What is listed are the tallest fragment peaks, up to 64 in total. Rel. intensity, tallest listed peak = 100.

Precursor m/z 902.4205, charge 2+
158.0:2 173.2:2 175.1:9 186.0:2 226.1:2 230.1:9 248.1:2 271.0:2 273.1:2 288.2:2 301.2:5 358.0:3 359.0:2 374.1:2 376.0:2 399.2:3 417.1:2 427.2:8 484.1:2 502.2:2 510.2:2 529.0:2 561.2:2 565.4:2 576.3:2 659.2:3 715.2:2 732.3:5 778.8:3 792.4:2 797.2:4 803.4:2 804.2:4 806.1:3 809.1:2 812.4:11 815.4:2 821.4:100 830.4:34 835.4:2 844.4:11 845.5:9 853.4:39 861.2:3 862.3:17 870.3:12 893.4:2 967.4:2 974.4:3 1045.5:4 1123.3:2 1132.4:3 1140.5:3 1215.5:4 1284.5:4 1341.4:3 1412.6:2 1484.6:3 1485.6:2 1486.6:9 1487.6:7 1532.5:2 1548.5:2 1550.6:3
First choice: (+229.16)-AGS(+79.97)M(+15.99)SAELGVGC(+57.02)ALR
How sure: 0.98
Other candidates: none found
Organism: Homo sapiens
Neutral mass: 1802.826 Da
Stretches of unproven order: G2-M4, L8-V10, G11-A13
Peak labels: 175.1 -> y1, 288.2 -> y2, 576.3 -> y5, 845.5 -> y8, 1045.5 -> y10, 1132.4 -> y11, 301.2 -> b1, 830.4 -> b6, 158.0 -> y1-NH3, 1486.6 -> y14-NH3, 427.2 -> b3-H3PO4, 732.3 -> b6-H3PO4, 812.4 -> b6-H2O, 273.1 -> a1, 853.4 -> p-H3PO4(2+), 893.4 -> p-H2O(2+), 1487.6 -> y14-NH3 isotope

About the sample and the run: Species: Homo sapiens. The sample: material: liver biopsy; clinical group: chronic hepatitis C virus infection; treatment: before and after direct-acting antiviral therapy mixed in TMT plex. MS used: Orbitrap Fusion. Low-resolution MS/MS; allow 0.5 m/z on fragment masses.